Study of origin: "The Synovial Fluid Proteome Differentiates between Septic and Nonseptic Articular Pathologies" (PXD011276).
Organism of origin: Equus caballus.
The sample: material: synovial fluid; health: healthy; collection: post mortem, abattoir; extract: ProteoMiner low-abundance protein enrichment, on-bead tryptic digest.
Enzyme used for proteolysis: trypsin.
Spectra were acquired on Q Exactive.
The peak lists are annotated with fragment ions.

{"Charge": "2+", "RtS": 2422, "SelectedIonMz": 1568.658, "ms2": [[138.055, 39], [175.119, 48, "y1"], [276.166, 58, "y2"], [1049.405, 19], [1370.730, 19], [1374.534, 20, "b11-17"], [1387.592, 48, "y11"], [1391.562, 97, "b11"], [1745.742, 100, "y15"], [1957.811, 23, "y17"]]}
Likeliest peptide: NLDENYC(+57.02)RNPDGETAPWC(+57.02)YTTSSETR, 0.60
Neutral mass: 3135.301 Da